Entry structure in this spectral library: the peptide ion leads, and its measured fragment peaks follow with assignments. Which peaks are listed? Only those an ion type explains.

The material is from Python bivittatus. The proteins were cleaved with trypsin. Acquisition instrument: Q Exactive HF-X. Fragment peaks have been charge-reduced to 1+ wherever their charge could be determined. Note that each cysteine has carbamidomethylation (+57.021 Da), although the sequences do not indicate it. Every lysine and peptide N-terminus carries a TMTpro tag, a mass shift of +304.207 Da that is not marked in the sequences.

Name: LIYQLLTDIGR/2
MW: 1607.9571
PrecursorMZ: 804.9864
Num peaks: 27
112.087 1 immonium R-NH3
136.076 2 immonium Y
158.092 2 y1-NH3
175.119 8 y1
215.114 2 y2-NH3
232.141 2 y2
305.214 5 intact tag
328.198 2 y3-NH3
345.224 34 y3
390.303 6 a1
405.213 2 IYQ internal
418.298 15 b1
460.251 1 y4
531.382 9 b2
561.298 2 y5
674.385 2 y6
694.446 4 b3
787.465 2 y7
795.983 2 p-H2O²⁺
822.504 8 b4
915.523 3 y8
935.588 8 b5
1048.673 2 b6
1078.589 11 y9
1191.671 14 y10
1264.748 8 b8
1608.963 100 p
Match probability: 0.99

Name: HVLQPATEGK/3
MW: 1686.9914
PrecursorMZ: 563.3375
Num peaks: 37
110.072 4 immonium H
141.102 14 PA-CO internal
145.097 2 AT-CO internal
155.081 2 AT-H2O internal
169.097 15 PA internal
173.092 2 AT internal
203.103 4 TE-CO internal
221.640 20 b1²⁺
226.119 2 QP internal
231.097 3 TE internal
242.150 4 LQ internal
252.134 7 PAT-H2O internal
270.145 5 PAT internal
297.155 2 QPA internal
305.214 11 intact tag
399.188 2 PATE internal
414.279 17 a1
442.273 100 b1
451.320 13 y1
508.342 48 y2
513.347 15 a2
541.342 89 b2
619.374 5 y3-H2O
626.431 12 a3
637.384 18 y3
654.426 53 b3
720.421 2 y4-H2O
738.432 28 y4
754.489 9 a4
782.484 39 b4
791.459 2 y5-H2O
809.469 11 y5
879.537 2 b5
888.510 6 y6-H2O
906.522 22 y6
950.573 2 b6
1016.570 3 y7-H2O
Match probability: 0.99

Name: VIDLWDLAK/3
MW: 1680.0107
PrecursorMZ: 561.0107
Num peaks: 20
159.092 79 immonium W
201.123 12 ID-CO internal
226.164 2 y1²⁺
229.118 5 ID internal
300.170 2 LW internal
302.113 15 WD internal
305.215 10 intact tag
376.288 6 a1
404.283 24 b1
415.197 3 DLW internal
451.320 69 y1
517.367 15 b2
522.357 70 y2
632.394 100 b3
635.441 17 y3
717.483 6 a4
745.478 74 b4
750.468 17 y4
918.529 5 y5-H2O
1046.584 33 b6
Match probability: 0.99

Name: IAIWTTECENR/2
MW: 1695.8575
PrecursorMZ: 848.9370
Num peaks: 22
112.087 10 immonium R-NH3
158.092 7 y1-NH3
159.092 8 immonium W
175.119 49 y1
272.135 18 y2-NH3
289.162 44 y2
305.214 62 intact tag
390.304 57 a1
418.299 100 b1
489.335 77 b2
561.209 10 y4-NH3
574.424 13 a3
578.236 43 y4
602.419 57 b3
788.497 12 b4
808.325 10 y6
840.430 11 p-NH3²⁺
889.546 7 b5
909.374 12 y7
990.595 6 b6
1078.429 10 y8-NH3
1119.636 10 b7
Match probability: 0.99